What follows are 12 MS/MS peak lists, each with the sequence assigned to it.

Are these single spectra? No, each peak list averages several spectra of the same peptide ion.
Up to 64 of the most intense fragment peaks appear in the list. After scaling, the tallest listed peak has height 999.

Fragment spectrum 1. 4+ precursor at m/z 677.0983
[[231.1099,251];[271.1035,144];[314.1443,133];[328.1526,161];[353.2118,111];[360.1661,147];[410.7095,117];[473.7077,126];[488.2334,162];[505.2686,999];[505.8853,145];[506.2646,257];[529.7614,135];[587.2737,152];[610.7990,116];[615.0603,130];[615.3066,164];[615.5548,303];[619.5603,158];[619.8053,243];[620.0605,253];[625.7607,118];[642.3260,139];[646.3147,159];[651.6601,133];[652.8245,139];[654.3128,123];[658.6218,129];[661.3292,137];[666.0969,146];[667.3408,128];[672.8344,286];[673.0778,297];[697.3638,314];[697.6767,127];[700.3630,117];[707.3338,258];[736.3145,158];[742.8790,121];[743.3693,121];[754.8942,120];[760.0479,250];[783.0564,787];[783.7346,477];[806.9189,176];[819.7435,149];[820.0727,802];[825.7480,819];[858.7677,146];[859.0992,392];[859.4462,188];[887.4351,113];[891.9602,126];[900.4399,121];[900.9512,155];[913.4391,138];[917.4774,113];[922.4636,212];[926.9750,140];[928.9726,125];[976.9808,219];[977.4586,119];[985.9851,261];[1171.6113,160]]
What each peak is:
505.2686 → y4
707.3338 → y6 +SD
410.7095 → y7^2 +L
529.7614 → y9^2 +TH
1171.6113 → y10 +L
697.3638 → y19^3
783.0564 → y22^3 +ASV
825.7480 → y23^3 +Q
619.5603 → y23^4
858.7677 → y24^3 +V
231.1099 → b2 +MV
654.3128 → b13^2
488.2334 → y4-NH3
917.4774 → y17-H2O^2
985.9851 → y18-H2O^2
672.8344 → p-NH3^4
506.2646 → y4 M+1
619.8053 → y23^4 M+1
620.0605 → y23^4 M+2
673.0778 → p-NH3^4 M+1
859.0992 → y24^3 M+1
859.4462 → y24^3 M+2
Interpretation: MVQASVTHAGPIDNLLTHLSDPFNK
Chance of being right: 90%
Alternatives: none found
Modified residues: none
Formula: C119H189N33O37S
Calculated monoisotopic mass: 2704.3643 Da
Matched intensity: 48%

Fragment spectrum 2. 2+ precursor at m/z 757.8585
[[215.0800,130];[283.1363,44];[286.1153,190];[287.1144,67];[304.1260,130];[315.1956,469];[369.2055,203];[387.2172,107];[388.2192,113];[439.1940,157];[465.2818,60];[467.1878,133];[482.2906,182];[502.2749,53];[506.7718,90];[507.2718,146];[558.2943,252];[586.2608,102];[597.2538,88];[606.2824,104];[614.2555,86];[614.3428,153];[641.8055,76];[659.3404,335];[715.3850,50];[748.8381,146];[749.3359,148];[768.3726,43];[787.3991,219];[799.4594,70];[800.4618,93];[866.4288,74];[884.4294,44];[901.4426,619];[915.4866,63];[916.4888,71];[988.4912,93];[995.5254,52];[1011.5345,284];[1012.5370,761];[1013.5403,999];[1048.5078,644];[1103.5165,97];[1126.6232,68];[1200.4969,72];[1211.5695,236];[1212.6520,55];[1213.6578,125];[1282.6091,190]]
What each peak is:
315.1956 → y3 +PAK
558.2943 → y5 +GW
659.3404 → y6 +T
787.3991 → y7 +Q
901.4426 → y8 +N
1048.5078 → y9 +F
1211.5695 → y10 +Y
606.2824 → y10^2
1282.6091 → y11 +A
641.8055 → y11^2
304.1260 → b3 +MTA
467.1878 → b4 +Y
614.2555 → b5 +F
1200.4969 → b10
215.0800 → b2-H2O
286.1153 → b3-H2O
439.1940 → a4
586.2608 → a5
748.8381 → p-H2O^2
749.3359 → p-NH3^2
287.1144 → b3-H2O M+1
Interpretation: MTAYFNQTGWPAK
Chance of being right: 99%
Alternatives: none found
Modified residues: none
Formula: C70H99N17O19S
Calculated monoisotopic mass: 1513.7024 Da
Matched intensity: 51%

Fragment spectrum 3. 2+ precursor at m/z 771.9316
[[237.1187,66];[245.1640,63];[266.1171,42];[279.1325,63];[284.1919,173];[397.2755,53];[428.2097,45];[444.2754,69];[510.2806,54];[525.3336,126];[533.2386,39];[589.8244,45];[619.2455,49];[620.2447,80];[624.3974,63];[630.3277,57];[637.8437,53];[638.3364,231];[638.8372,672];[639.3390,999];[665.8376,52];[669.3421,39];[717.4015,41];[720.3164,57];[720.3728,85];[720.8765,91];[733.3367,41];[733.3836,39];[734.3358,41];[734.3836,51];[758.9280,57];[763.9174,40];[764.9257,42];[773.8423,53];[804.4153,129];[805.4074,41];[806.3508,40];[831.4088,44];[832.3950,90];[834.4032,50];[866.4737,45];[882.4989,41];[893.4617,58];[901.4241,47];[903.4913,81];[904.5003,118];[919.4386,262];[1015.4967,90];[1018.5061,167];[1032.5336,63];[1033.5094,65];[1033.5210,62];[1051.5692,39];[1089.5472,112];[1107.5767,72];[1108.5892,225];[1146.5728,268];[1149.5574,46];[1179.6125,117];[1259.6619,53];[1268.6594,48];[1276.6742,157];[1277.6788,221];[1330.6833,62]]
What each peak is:
733.3836 → y7
804.4153 → y8 +A
919.4386 → y9 +D
1018.5061 → y10 +V
1089.5472 → y11 +A
1146.5728 → y12 +G
1259.6619 → y13 +L
630.3277 → y13^2
1330.6833 → y14 +A
665.8376 → y14^2
284.1919 → b3 +LVA
397.2755 → b4 +L
525.3336 → b6 +GA
624.3974 → b7 +V
901.4241 → y9-H2O
805.4074 → y8 M+1
Interpretation: LVALGAVDAAMDVVAK
Chance of being right: 99%
Alternatives: none found
Modified residues: none
Formula: C68H119N17O21S
Calculated monoisotopic mass: 1541.8487 Da
Matched intensity: 25%

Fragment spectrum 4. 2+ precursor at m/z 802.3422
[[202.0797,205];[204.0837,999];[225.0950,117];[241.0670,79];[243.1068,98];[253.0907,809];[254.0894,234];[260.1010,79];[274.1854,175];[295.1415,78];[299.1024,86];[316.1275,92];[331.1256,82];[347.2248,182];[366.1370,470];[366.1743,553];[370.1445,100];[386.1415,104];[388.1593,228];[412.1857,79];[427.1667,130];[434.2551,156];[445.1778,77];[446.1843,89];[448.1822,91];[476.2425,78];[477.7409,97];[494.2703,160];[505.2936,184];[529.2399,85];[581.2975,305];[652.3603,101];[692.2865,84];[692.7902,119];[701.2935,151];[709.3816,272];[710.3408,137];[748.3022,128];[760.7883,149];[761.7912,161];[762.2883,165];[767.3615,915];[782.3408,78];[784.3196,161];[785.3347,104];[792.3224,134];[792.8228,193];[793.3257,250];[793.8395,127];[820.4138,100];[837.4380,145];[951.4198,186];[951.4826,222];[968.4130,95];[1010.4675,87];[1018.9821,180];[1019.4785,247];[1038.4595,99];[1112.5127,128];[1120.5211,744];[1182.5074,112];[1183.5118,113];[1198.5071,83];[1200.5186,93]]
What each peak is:
274.1854 → y2 +VR
494.2703 → y4 +GY
581.2975 → y5 +S
710.3408 → y6 +E
767.3615 → y7 +G
1200.5186 → y11
202.0797 → b2 +NS
951.4198 → y8-H2O
1038.4595 → y9-H2O
1182.5074 → y11-H2O
692.7902 → y12-H2O^2
386.1415 → b3-H2O
793.3257 → p-H2O^2
331.1256 → internal GESG
793.8395 → p-H2O^2 M+1
1183.5118 → y11-H2O M+1
Interpretation: NSW[+15.9949]GSSW[+15.9949]GESGYVR
Chance of being right: 99%
Alternatives: none found
Modified residues: oxidation on W3 and oxidation on W7
Formula: C69H94N20O25
Calculated monoisotopic mass: 1602.6699 Da
Matched intensity: 26%

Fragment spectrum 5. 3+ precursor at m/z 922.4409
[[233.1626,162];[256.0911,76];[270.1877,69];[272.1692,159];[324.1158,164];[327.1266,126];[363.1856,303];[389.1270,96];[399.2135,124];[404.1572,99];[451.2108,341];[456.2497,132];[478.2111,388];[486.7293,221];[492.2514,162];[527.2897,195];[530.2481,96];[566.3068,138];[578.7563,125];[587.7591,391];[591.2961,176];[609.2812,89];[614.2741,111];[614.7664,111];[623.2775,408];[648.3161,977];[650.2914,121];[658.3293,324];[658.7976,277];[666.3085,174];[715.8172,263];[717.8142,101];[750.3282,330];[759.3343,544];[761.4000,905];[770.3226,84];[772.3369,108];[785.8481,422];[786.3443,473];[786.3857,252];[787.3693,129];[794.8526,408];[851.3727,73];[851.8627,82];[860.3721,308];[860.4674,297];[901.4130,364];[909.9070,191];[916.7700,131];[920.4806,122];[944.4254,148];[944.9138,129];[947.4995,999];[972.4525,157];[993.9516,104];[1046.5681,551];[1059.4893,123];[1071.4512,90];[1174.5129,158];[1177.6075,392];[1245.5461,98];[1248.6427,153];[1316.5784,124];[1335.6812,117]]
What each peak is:
363.1856 → y3 +SEK
478.2111 → y4 +D
591.2961 → y5 +L
648.3161 → y6 +G
761.4000 → y7 +I
860.4674 → y8 +V
947.4995 → y9 +S
1046.5681 → y10 +V
1177.6075 → y11 +M
1248.6427 → y12 +A
1335.6812 → y13 +S
270.1877 → b2 +LR
456.2497 → b4 +GE
527.2897 → b5 +A
658.3293 → b6 +M
786.3857 → b7 +Q
901.4130 → b8 +D
451.2108 → b8^2
972.4525 → b9 +A
486.7293 → b9^2
1059.4893 → b10 +S
530.2481 → b10^2
1174.5129 → b11 +D
587.7591 → b11^2
1245.5461 → b12 +A
623.2775 → b12^2
1316.5784 → b13 +A
658.7976 → b13^2
715.8172 → b14^2 +N
759.3343 → b15^2 +S
794.8526 → b16^2 +A
860.3721 → b17^2 +M
909.9070 → b18^2 +V
578.7563 → b11-H2O^2
614.2741 → b12-H2O^2
614.7664 → b12-NH3^2
750.3282 → b15-H2O^2
785.8481 → b16-H2O^2
786.3443 → b16-NH3^2
851.3727 → b17-H2O^2
851.8627 → b17-NH3^2
944.4254 → b19-H2O^2
944.9138 → b19-NH3^2
993.9516 → b20-H2O^2
916.7700 → p-NH3^3
389.1270 → internal DASD
404.1572 → internal NSAM
Interpretation: LRGEAMQDASDAANSAMVSVIGLDSEK
Chance of being right: 99%
Alternatives: none found
Modified residues: none
Formula: C112H189N33O44S2
Calculated monoisotopic mass: 2764.3008 Da
Matched intensity: 86%

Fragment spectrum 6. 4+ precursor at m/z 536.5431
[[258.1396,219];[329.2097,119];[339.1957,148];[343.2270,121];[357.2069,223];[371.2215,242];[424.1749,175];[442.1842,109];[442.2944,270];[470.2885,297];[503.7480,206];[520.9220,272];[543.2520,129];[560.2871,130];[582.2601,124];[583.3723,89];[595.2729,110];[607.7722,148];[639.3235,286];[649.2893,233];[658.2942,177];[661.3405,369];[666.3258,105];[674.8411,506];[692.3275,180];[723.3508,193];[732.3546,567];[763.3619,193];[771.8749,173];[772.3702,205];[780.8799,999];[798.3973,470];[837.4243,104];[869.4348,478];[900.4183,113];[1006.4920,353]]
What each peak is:
661.3405 → y6
798.3973 → y7 +H
869.4348 → y8 +A
1006.4920 → y9 +H
503.7480 → y9^2
560.2871 → y10^2 +I
639.3235 → y12^2 +GT
674.8411 → y13^2 +A
732.3546 → y14^2 +D
780.8799 → y15^2 +P
520.9220 → y15^3
837.4243 → y16^2 +I
357.2069 → b4
470.2885 → b5 +L
583.3723 → b6 +I
329.2097 → y3-H2O
666.3258 → y13-NH3^2
723.3508 → y14-H2O^2
771.8749 → y15-H2O^2
772.3702 → y15-NH3^2
339.1957 → b4-H2O
442.2944 → a5
258.1396 → internal SGL
371.2215 → internal SGLI
442.1842 → internal PDAGT
Interpretation: LVSGLIPDAGTIHAHGQETVK
Chance of being right: 99%
Alternatives: none found
Modified residues: none
Formula: C94H155N27O30
Calculated monoisotopic mass: 2142.1433 Da
Matched intensity: 81%

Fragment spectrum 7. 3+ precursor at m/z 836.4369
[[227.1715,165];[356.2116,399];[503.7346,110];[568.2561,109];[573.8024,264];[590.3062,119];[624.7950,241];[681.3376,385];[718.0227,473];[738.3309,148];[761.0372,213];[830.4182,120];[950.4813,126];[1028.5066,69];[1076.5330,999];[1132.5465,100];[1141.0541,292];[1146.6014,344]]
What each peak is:
738.3309 → y6
950.4813 → y8 +IV
1146.6014 → y10 +PV
573.8024 → y10^2
1076.5330 → y19^2
718.0227 → y19^3
1141.0541 → y20^2 +E
761.0372 → y20^3
227.1715 → b2 +LL
356.2116 → b3 +E
568.2561 → b10^2
624.7950 → b11^2 +I
681.3376 → b12^2 +L
1132.5465 → y20-NH3^2
830.4182 → p-H2O^3
Interpretation: LLEPQDC[+57.0215]AAHILPVIVNFSQDK
Chance of being right: 90%
Alternatives: none found
Modified residues: carbamidomethylation on C7
Formula: C112H179N29O34S
Calculated monoisotopic mass: 2506.2890 Da
Matched intensity: 94%

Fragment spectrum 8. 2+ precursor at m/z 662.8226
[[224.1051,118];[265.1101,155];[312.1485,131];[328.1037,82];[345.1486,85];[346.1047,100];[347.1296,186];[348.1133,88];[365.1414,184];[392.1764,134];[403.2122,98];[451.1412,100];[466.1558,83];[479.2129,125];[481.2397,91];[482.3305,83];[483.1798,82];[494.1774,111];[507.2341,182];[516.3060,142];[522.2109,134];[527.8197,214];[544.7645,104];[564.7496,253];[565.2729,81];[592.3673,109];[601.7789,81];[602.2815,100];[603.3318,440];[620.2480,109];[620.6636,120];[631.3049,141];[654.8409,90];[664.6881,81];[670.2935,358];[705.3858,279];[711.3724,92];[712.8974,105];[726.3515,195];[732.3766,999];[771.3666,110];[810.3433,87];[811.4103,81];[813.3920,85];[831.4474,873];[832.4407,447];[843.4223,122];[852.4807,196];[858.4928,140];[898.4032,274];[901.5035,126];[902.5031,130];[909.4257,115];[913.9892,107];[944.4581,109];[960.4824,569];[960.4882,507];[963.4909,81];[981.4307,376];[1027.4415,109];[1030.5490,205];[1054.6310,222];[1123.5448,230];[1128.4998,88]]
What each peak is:
516.3060 → y4
603.3318 → y5 +S
732.3766 → y6 +E
831.4474 → y7 +V
960.4882 → y8 +E
1123.5448 → y9 +Y
365.1414 → b3 +NSY
494.1774 → b4 +E
347.1296 → b3-H2O
348.1133 → b3-NH3
392.1764 → internal YEV
479.2129 → internal SYEV
832.4407 → y7 M+1
Interpretation: NSYEVESLIDR
Chance of being right: 99%
Alternatives: none found
Modified residues: none
Formula: C56H89N15O22
Calculated monoisotopic mass: 1323.6307 Da
Matched intensity: 38%

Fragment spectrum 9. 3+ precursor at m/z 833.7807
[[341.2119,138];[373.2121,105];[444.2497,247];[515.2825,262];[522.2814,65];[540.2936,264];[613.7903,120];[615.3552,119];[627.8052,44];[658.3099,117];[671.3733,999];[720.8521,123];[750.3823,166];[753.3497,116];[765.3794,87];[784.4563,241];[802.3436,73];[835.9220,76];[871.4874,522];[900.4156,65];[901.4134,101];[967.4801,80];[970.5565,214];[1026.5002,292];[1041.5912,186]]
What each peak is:
373.2121 → y3 +PTR
444.2497 → y4 +A
515.2825 → y5 +A
671.3733 → y7 +GV
784.4563 → y8 +I
871.4874 → y9 +S
970.5565 → y10 +V
1041.5912 → y11 +A
540.2936 → b5
967.4801 → b9
522.2814 → b5-H2O
341.2119 → internal IGVA
Interpretation: LTPDLPAC[+57.0215]VFTGSVAVSIGVAAPTR
Chance of being right: 90%
Alternatives: none found
Modified residues: carbamidomethylation on C8
Formula: C111H183N29O34S
Calculated monoisotopic mass: 2498.3203 Da
Matched intensity: 69%

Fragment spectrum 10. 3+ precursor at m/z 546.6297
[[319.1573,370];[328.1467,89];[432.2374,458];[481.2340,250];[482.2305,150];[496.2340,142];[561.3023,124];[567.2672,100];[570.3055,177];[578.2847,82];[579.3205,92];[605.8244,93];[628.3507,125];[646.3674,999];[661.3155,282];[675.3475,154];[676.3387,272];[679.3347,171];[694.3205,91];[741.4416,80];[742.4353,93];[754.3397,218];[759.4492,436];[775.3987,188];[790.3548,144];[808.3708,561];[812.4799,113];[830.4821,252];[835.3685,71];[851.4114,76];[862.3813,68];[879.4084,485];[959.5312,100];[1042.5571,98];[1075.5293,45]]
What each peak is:
319.1573 → y3 +N[+0.9840]GK
432.2374 → y4 +L
646.3674 → y6 +TL
759.4492 → y7 +L
830.4821 → y8 +A
959.5312 → y9 +E
579.3205 → y11^2 +PT
481.2340 → b5
578.2847 → b6 +P
679.3347 → b7 +T
808.3708 → b8 +E
879.4084 → b9 +A
628.3507 → y6-H2O
741.4416 → y7-H2O
812.4799 → y8-H2O
1042.5571 → y10-H2O
570.3055 → y11-H2O^2
605.8244 → y12-H2O^2
661.3155 → b7-H2O
790.3548 → b8-H2O
862.3813 → b9-NH3
1075.5293 → b11-H2O
851.4114 → a9
328.1467 → internal PTE
496.2340 → internal PAPTE
567.2672 → internal PAPTEA
482.2305 → b5 M+1
Interpretation: NPTPAPTEALTLLN[+0.9840]GK
Chance of being right: 98%
Alternatives: none found
Modified residues: deamidation on N14
Formula: C72H120N18O25
Calculated monoisotopic mass: 1636.8672 Da
Matched intensity: 83%

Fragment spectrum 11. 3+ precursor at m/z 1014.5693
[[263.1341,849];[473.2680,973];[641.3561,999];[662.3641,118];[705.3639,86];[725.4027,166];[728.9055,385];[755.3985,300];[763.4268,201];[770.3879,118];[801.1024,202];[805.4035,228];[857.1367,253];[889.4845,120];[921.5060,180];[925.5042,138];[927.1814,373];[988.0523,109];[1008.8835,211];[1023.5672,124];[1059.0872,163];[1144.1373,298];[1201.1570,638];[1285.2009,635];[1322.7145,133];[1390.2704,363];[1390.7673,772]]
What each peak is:
263.1341 → y2 +PF
473.2680 → y4 +PI
641.3561 → y6 +PA
755.3985 → y7 +N
925.5042 → y9 +GL
728.9055 → b13^2
988.0523 → b18^2
1023.5672 → b19^2 +A
1059.0872 → b20^2 +A
1144.1373 → b22^2 +GL
1201.1570 → b23^2 +N
1285.2009 → b25^2 +PA
1390.2704 → b27^2 +PI
1008.8835 → p-NH3^3
1390.7673 → b27^2 M+1
Interpretation: LRPDGELVVLHVQPPPNIAAGLNPAPIPF
Chance of being right: 90%
Alternatives: none found
Modified residues: none
Formula: C142H225N37O37
Calculated monoisotopic mass: 3040.6862 Da
Matched intensity: 76%

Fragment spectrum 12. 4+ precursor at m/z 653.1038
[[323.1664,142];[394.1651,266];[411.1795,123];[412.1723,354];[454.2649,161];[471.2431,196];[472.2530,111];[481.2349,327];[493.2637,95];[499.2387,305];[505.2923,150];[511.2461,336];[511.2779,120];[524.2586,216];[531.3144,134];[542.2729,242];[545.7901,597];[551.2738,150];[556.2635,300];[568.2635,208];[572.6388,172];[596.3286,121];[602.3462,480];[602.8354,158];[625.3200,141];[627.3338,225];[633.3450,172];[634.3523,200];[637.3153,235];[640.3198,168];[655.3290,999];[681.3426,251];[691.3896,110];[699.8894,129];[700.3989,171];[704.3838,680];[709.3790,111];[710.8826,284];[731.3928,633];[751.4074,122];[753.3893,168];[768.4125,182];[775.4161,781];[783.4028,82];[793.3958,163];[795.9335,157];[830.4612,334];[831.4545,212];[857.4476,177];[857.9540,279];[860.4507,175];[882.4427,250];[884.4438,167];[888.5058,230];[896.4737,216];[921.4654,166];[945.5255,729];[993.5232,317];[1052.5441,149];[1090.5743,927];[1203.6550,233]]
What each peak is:
531.3144 → y4
602.3462 → y5 +A
731.3928 → y6 +E
830.4612 → y7 +V
1090.5743 → y9 +PY
545.7901 → y9^2
1203.6550 → y10 +L
709.3790 → y12^2 +DV
857.4476 → y16^2
921.4654 → y18^2 +AG
704.3838 → y21^3 +VGL
499.2387 → b6
655.3290 → b8 +VG
768.4125 → b9 +L
896.4737 → b11 +AG
993.5232 → b12 +P
323.1664 → b4-H2O
481.2349 → b6-H2O
637.3153 → b8-H2O
471.2431 → a6
627.3338 → a8
412.1723 → internal PGAAD
511.2461 → internal PGAADV
472.2530 → a6 M+1
831.4545 → y7 M+1
857.9540 → y16^2 M+1
Interpretation: PTAASAVGLAGPGAADVLPYVEADLKR
Chance of being right: 90%
Alternatives: none found
Modified residues: none
Formula: C116H189N31O37
Calculated monoisotopic mass: 2608.3861 Da
Matched intensity: 55%

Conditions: Biological source: Zea mays. Fragmentation = CID.